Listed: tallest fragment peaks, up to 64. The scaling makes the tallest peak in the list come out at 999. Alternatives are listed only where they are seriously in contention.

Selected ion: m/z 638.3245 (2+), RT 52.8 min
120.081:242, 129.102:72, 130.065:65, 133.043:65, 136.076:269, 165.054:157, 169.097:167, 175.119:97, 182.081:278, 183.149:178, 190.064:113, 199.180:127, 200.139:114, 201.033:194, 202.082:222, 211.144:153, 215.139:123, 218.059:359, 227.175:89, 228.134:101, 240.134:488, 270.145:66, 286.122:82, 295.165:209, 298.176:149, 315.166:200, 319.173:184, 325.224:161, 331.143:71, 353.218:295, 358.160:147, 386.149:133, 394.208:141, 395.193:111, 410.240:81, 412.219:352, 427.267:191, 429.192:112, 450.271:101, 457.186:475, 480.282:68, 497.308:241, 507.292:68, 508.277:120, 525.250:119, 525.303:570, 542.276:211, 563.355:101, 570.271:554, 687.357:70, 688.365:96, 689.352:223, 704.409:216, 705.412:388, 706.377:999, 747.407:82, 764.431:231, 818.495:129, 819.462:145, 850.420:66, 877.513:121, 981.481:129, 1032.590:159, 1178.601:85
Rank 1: GC(+57.02)PAALPLSNLY
ID confidence: 99%
Other contenders: none
PTMs: carbamidomethylation on C2; Calculated mass: 1274.6329 Da; Error: +1.2 ppm; Intensity explained: 55%; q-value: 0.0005; From protein: Transforming growth factor-beta-induced protein ig-h3 (TGFBI, Q15582); Observed mass: 1274.634 Da; Order taken from the database: G1-C2, P3-A4, P7-N10
Peak assignments:
120.081:242 <n/a>, 129.102:72 <n/a>, 130.065:65 <n/a>, 133.043:65 <imm(C(cam))>, 136.076:269 <imm(Y)>, 165.054:157 <n/a>, 169.097:167 <n/a>, 175.119:97 <n/a>, 182.081:278 <y1>, 183.149:178 <n/a>, 190.064:113 <a2>, 199.180:127 <n/a>, 200.139:114 <n/a>, 201.033:194 <n/a>, 202.082:222 <n/a>, 211.144:153 <n/a>, 215.139:123 <n/a>, 218.059:359 <b2>, 227.175:89 <n/a>, 228.134:101 <n/a>, 240.134:488 <int PAA>, 270.145:66 <n/a>, 286.122:82 <n/a>, 295.165:209 <y2>, 298.176:149 <int PLS>, 315.166:200 <int LSN>, 319.173:184 <n/a>, 325.224:161 <n/a>, 331.143:71 <n/a>, 353.218:295 <int PAAL>, 358.160:147 <n/a>, 386.149:133 <b4>, 394.208:141 <n/a>, 395.193:111 <n/a>, 410.240:81 <n/a>, 412.219:352 <int PLSN>, 427.267:191 <n/a>, 429.192:112 <a5>, 450.271:101 <int PAALP>, 457.186:475 <b5>, 480.282:68 <n/a>, 497.308:241 <n/a>, 507.292:68 <n/a>, 508.277:120 <n/a>, 525.250:119 <n/a>, 525.303:570 <int PLSNL>, 542.276:211 <a6>, 563.355:101 <int PAALPL>, 570.271:554 <b6>, 687.357:70 <n/a>, 688.365:96 <y6-18>, 689.352:223 <y6-17>, 704.409:216 <n/a>, 705.412:388 <n/a>, 706.377:999 <y6>, 747.407:82 <n/a>, 764.431:231 <n/a>, 818.495:129 <n/a>, 819.462:145 <y7>, 850.420:66 <n/a>, 877.513:121 <n/a>, 981.481:129 <b10>, 1032.590:159 <n/a>, 1178.601:85 <n/a>

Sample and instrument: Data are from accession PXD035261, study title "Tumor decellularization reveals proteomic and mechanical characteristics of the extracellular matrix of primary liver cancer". Origin (species): Homo sapiens. The study characterizes the extracellular matrix of primary liver cancers (hepatocellular carcinoma and cholangiocarcinoma) by decellularizing tumor and adjacent liver tissue and profiling the matrix proteome, alongside mechanical testing. Tumor and adjacent non-tumor matrix scaffolds from patients were analyzed by label-free proteomics, some with repeat injections. The proteins had been digested by trypsin. Instrument used: Orbitrap Fusion Lumos. Fragmentation used: HCD.